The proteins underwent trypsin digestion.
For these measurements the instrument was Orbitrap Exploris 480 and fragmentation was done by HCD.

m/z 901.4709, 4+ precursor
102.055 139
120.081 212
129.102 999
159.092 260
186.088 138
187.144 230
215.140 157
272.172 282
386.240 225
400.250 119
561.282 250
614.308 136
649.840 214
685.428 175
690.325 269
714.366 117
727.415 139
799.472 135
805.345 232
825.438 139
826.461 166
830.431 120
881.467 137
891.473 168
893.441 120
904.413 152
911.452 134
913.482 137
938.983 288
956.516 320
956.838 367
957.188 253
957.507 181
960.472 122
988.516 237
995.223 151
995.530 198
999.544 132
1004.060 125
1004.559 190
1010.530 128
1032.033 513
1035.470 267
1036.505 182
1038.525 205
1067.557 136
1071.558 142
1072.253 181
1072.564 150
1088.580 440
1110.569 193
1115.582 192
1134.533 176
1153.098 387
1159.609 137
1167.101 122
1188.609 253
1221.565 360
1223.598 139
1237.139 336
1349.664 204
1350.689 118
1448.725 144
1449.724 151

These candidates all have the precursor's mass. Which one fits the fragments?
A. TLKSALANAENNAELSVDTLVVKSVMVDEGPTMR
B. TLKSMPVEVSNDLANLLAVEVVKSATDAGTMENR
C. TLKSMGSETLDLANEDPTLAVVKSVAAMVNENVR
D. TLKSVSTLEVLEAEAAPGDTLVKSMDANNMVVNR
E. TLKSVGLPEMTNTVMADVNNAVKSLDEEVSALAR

Answer: A
Matching the b and y ions to the spectrum gives 22 for A, 4 for B, 5 for C, 3 for D and 3 for E.

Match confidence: 0.99
Annotation: E immonium 102.06, int(AN) 186.09, a2+ 187.14, b2+ 215.14, y5+ 561.28, b13++ 649.84, b7+ 685.43, y6+ 690.33, b14++ 714.37, b8+ 799.47, y7+ 805.35, y16++ 881.47, y8+ 904.41, y17++ 938.98, y18++ 988.52, b10+ 999.54, y19++ 1032.03, y9+ 1035.47, y20++ 1088.58, y10+ 1134.53, y21++ 1153.10, y22++ 1188.61, y11+ 1221.57, y23-NH3++ 1237.14, y12+ 1349.66, y13+ 1448.73, y13+ isotope 1449.72